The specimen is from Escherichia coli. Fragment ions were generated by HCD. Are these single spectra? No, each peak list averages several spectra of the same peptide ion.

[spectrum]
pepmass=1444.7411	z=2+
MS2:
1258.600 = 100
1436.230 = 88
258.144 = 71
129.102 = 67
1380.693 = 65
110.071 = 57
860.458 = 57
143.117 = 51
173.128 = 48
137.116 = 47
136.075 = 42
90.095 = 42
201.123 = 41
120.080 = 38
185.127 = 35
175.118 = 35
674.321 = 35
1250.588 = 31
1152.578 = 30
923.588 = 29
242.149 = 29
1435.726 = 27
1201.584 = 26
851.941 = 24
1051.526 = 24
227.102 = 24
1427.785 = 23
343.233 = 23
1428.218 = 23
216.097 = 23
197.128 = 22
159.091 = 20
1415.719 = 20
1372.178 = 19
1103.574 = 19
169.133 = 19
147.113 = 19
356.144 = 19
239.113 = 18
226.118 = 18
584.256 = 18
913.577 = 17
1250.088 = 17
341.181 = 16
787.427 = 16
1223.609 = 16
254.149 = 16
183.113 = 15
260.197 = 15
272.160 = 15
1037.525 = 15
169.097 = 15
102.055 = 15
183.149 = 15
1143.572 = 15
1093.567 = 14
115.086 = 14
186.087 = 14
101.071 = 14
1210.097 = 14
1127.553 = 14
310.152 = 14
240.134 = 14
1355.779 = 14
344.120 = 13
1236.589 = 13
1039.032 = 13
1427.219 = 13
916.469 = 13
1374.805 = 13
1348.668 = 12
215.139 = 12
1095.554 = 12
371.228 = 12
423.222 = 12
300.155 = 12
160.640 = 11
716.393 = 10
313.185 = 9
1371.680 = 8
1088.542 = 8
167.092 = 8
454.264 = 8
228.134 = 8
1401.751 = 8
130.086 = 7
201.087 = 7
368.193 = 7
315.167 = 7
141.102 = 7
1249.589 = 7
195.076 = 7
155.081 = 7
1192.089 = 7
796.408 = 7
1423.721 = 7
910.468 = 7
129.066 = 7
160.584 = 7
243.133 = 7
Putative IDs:
#1 SLGITNPEEIDRYSLRQEANNDILK | confident, 99%
Modified residues: none | Formula: C123H202N36O44 | Monoisotopic mass: 2887.4676 Da | Intensity explained: 45% | Source protein: UPF0325 protein YaeH (yaeH, P62768) | Protein positions: 7-31 | Organism: Escherichia coli | Order not fixed by the main ion series: S1-L2, T5-E8, E9-D11, R12-Q17, N20-D22
Peak annotations: 1258.600: b22++; 1436.230: p-NH3++; 258.144: b3; 129.102: y1-H2O; 860.458: y14++; 173.128: a2; 136.075: immonium Y; 201.123: b2; 1250.588: b22-NH3++ 13C; 1435.726: p-H2O++; 851.941: y14-NH3++; 1051.526: b18++; 343.233: a4; 1372.178: b24++ 13C; 147.113: y1; 356.144: internal PEE; 584.256: internal PEEID; 1250.088: b22-NH3++; 787.427: y7; 254.149: internal GIT-H2O; 183.113: b2-H2O; 260.197: y2; 272.160: internal GIT; 102.055: immonium E; 1143.572: y19-NH3++; 101.071: immonium Q; 240.134: b3-H2O; 344.120: internal NND; 1039.032: y17++; 916.469: y8; 371.228: b4; 716.393: y6; 1371.680: b24++; 454.264: b5-H2O; 130.086: y1-NH3; 1249.589: b22-H2O++; 1192.089: b21-H2O++